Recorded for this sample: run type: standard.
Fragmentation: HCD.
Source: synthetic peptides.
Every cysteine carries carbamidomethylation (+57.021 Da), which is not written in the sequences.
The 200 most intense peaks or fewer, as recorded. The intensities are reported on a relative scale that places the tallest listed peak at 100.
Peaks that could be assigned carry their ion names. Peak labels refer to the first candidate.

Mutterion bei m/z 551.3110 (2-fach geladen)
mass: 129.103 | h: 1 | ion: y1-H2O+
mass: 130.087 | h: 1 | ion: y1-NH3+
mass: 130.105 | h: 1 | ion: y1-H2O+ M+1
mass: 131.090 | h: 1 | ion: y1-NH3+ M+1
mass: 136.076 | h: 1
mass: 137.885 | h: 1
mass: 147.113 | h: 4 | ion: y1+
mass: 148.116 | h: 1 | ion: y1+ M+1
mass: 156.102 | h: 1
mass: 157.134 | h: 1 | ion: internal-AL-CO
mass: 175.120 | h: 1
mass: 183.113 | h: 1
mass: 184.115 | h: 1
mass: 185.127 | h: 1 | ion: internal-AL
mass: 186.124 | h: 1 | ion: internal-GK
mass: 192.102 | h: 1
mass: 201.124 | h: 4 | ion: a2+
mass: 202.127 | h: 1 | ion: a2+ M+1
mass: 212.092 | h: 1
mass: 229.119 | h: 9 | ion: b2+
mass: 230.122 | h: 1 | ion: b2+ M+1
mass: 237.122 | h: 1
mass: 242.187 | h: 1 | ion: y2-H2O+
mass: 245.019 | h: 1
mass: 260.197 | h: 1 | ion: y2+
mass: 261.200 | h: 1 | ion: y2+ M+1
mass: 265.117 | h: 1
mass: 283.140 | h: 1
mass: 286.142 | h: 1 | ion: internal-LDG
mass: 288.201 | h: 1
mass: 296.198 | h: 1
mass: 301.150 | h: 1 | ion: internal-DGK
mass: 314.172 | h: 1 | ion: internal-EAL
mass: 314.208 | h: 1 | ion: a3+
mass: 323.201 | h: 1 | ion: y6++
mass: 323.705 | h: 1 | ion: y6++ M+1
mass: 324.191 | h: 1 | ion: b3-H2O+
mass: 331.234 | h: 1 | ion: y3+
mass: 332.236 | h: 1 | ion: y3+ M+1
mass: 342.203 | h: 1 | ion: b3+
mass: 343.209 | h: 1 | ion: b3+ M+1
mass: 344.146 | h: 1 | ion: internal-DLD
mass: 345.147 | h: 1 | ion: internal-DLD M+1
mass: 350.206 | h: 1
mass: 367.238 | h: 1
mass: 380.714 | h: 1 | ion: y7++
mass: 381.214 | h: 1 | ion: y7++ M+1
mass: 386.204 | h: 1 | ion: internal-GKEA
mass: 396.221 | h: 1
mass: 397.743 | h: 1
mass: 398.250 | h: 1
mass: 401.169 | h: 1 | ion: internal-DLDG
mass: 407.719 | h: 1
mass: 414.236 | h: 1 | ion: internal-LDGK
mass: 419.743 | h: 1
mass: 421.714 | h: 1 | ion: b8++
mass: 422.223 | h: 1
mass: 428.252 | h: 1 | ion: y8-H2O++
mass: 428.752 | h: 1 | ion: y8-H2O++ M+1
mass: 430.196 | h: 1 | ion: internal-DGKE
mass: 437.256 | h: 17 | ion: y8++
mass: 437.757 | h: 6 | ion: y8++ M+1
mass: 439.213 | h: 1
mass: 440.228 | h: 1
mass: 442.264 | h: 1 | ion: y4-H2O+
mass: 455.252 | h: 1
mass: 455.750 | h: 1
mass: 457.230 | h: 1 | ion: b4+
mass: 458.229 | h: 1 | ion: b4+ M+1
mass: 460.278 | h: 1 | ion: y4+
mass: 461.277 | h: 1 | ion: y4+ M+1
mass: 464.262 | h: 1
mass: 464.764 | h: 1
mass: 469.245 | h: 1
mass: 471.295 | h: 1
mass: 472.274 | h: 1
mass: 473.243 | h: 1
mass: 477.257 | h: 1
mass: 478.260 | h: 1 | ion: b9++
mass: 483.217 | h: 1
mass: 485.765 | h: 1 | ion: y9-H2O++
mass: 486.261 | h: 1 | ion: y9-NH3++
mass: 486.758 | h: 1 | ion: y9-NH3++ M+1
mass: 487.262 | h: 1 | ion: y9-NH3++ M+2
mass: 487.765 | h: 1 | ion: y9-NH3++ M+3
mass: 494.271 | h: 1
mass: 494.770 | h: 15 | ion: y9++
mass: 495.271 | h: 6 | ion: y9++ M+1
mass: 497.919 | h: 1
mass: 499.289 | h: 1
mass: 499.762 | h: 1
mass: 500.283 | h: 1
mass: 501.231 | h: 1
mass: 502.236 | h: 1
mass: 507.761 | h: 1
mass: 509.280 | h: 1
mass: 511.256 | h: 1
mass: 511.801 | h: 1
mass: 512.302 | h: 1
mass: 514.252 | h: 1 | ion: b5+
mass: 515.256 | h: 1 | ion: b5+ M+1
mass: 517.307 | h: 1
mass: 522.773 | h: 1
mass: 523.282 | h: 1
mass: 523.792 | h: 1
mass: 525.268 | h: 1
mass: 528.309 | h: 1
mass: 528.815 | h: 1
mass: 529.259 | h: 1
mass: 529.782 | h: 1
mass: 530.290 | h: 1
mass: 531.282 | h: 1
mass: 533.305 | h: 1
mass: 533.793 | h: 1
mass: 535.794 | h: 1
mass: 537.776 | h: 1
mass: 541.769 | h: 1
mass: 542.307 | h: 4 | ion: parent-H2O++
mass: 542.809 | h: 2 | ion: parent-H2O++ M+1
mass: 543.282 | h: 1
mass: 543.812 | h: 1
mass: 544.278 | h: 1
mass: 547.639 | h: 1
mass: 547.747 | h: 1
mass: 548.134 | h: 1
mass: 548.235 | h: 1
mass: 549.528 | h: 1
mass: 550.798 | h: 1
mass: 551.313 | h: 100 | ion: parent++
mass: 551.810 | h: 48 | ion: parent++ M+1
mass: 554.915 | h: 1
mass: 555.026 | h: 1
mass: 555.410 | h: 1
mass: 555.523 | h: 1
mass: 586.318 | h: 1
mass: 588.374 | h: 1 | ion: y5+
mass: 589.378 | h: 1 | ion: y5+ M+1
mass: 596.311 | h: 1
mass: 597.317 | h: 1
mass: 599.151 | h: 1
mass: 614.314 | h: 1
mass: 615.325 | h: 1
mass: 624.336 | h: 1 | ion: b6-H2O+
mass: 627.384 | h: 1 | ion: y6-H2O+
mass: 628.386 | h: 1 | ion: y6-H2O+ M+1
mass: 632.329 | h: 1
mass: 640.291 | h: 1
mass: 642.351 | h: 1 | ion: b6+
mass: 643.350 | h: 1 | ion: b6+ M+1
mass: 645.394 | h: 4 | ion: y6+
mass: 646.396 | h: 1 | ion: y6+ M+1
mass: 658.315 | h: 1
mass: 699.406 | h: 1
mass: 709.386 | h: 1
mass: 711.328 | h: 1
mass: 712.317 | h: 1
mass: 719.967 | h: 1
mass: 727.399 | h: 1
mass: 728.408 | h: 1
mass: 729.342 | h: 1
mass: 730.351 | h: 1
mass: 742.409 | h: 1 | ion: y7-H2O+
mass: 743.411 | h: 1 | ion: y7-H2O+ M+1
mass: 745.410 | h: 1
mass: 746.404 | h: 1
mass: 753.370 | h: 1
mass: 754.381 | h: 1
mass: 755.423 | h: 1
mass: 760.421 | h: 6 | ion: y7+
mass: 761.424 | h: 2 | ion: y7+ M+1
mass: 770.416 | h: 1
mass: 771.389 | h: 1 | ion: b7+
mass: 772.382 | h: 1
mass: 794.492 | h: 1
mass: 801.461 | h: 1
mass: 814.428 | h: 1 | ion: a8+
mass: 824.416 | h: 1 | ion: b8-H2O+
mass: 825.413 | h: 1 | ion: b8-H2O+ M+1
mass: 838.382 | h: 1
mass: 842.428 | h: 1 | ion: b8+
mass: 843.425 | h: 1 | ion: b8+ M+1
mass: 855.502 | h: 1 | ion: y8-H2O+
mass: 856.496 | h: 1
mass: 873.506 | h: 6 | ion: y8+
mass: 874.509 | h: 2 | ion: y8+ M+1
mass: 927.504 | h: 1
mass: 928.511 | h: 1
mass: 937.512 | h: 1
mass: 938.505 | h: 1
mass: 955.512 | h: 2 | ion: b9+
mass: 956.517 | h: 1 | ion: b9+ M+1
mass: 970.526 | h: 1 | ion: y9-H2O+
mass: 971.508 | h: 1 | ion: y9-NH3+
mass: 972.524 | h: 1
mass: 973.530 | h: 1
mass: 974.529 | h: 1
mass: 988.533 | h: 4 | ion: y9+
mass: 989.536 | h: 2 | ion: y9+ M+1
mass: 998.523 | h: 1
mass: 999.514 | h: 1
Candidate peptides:
  IDLDGKEALK | 99%
PTMs: none
Formula: C48H84N12O17
Mass error: -0.3 ppm
Matched intensity: 95%
Cleavages seen: 9 of 9
Order not fixed by the main ion series: none